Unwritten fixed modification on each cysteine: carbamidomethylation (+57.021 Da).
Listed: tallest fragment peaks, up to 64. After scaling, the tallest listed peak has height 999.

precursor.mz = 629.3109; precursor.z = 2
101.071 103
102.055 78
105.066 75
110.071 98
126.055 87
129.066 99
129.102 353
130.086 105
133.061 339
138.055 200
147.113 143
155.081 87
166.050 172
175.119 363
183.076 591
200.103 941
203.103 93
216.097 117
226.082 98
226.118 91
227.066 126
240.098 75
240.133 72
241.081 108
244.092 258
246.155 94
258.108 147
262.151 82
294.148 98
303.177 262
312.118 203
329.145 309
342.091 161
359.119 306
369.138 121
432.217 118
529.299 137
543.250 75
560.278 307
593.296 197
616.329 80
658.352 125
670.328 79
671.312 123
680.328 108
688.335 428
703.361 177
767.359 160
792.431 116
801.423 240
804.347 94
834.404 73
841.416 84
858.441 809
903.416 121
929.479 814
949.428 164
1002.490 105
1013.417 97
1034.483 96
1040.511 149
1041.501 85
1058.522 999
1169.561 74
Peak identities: {"175.119": "y1 +R", "303.177": "y2 +Q", "432.217": "y3 +E", "560.278": "y4 +Q", "688.335": "y5 +Q", "801.423": "y6 +L", "858.441": "y7 +G", "929.479": "y8 +A", "1058.522": "y9 +E", "200.103": "b2 +AQ", "329.145": "b3 +E", "543.250": "y4-NH3", "670.328": "y5-H2O", "671.312": "y5-NH3", "841.416": "y7-NH3", "1040.511": "y9-H2O", "1041.501": "y9-NH3", "1169.561": "y10-NH3", "183.076": "b2-NH3", "312.118": "b3-NH3", "129.066": "internal AG", "240.098": "internal QE-H2O", "258.108": "internal QE", "101.071": "Imm-Q", "102.055": "Imm-E"}
Suggested sequence: AQEAGLQQEQR 99%
Modified residues: none
Chemical formula: C50H84N18O20
Monoisotopic mass: 1256.6109 Da
Precursor mass error: -2.9 ppm
Explained intensity: 59%
Protein: Zinc finger CCCH-type with G patch domain-containing protein (ZGPAT, Q8N5A5)
Location: 510-520
Precursor neutral mass: 1256.607 Da

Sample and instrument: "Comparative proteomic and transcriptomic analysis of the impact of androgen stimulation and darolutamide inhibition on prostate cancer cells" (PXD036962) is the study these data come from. Species sampled: Homo sapiens. Enzyme used for proteolysis: trypsin. Instrument = Q Exactive Plus; fragmentation = HCD.